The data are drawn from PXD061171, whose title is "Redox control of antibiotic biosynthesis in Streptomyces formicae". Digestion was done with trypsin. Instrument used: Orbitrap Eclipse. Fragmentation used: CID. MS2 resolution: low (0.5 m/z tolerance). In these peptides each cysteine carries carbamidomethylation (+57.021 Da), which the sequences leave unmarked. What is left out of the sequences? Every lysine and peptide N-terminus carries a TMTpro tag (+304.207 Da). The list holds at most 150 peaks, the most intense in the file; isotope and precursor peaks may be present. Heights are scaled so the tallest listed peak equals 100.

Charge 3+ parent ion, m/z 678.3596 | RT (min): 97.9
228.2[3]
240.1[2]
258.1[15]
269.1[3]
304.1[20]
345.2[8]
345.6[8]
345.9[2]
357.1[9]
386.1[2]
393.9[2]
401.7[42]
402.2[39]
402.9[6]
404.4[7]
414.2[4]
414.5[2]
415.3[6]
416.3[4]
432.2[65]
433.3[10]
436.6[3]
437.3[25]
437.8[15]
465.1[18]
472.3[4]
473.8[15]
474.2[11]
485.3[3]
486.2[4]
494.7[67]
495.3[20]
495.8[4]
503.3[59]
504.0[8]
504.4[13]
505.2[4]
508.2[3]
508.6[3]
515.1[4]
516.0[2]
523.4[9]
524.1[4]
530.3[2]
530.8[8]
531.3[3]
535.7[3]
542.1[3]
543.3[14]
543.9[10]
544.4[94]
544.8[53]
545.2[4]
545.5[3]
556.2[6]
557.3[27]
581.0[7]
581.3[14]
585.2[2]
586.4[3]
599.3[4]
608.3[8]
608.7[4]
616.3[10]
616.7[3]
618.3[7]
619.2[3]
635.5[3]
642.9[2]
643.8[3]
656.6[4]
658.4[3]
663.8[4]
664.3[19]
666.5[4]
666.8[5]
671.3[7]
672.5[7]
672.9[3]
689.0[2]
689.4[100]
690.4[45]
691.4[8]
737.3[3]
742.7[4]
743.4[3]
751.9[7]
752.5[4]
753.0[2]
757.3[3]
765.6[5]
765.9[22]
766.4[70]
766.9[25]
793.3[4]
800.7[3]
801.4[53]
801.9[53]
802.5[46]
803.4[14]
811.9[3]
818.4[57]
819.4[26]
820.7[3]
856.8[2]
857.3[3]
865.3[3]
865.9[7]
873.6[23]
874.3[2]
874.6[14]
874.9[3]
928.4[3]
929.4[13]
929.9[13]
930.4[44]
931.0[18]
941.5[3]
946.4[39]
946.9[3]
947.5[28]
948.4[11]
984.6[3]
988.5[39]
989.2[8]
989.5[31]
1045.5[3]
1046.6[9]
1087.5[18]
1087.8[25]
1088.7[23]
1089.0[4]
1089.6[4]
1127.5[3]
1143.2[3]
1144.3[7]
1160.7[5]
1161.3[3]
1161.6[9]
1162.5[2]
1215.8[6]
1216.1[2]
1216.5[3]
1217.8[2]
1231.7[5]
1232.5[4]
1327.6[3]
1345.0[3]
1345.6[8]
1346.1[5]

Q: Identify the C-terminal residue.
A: Arginine (R)

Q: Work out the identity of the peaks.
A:
304.1  y2
432.2  y3
503.3  y4
818.4  y6
946.4  y7
473.8  y7 2+
1045.5  y8
523.4  y8 2+
1231.7  y10
616.3  y10 2+
404.4  b1
618.3  b3
873.6  b6
437.3  b6 2+
988.5  b7
494.7  b7 2+
544.4  b8 2+
1215.8  b9
608.3  b9 2+
801.9  b12 2+
930.4  b14 2+
929.4  y7-NH3
345.2  y5 2+ or b4 2+
689.4  b4 or y5
765.9  y13 2+ or b11 2+
433.3  y3 M+1
619.2  b3 M+1
819.4  y6 M+1
1232.5  y10 M+1

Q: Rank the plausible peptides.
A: VVDALADVQEWAQER (99%)

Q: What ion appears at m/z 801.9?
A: The ion observed at m/z 801.9 is b12 2+. It represents the first 12 residues (VVDALADVQEWA), charge 2+.

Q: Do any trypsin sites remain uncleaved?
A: None were missed.

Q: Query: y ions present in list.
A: y2, y3, y4, y6, y7, y8 and y10.